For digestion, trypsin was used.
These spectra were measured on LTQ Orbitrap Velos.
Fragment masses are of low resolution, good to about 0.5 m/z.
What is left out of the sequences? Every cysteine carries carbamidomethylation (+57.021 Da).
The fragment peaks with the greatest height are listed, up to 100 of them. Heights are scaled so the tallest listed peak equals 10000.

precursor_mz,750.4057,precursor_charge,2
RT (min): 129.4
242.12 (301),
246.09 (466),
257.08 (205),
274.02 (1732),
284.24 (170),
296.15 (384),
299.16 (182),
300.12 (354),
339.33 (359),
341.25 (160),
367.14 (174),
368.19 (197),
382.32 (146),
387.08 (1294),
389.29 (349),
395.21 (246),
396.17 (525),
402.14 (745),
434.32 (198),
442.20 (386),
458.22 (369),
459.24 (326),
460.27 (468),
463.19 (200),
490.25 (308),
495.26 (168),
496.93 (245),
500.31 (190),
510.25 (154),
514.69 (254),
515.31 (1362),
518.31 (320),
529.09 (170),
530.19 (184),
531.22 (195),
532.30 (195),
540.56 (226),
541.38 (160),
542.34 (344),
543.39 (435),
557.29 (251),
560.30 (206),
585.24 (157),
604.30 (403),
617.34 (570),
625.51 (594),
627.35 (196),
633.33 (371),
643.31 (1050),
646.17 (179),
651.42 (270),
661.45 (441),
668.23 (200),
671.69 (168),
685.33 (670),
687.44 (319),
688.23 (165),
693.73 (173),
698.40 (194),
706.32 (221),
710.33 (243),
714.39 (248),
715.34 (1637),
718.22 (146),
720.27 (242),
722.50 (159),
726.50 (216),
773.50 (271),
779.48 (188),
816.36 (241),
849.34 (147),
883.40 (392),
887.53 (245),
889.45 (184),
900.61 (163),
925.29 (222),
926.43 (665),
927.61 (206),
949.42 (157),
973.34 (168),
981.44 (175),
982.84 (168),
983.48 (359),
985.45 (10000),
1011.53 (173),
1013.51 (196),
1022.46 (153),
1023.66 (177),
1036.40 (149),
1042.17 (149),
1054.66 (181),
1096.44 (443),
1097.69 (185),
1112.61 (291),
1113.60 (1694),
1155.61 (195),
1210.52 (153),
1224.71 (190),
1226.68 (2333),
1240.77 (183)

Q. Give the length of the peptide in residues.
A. 13 residues.

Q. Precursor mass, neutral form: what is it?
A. Using (m/z − 1.00728) × 2, the mass is 1498.797 Da.

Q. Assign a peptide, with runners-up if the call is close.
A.
* ICIQPDGVVELEK (0.90)

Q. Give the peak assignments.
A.
m/z 246.09: a2
m/z 274.02: b2
m/z 387.08: b3 or y7^2
m/z 389.29: y3
m/z 515.31: b4
m/z 518.31: y4
m/z 557.29: y10^2
m/z 617.34: y5
m/z 710.33: b6-NH3
m/z 773.50: y7
m/z 883.40: b8
m/z 985.45: y9
m/z 1096.44: y10-NH3
m/z 1113.60: y10
m/z 1226.68: y11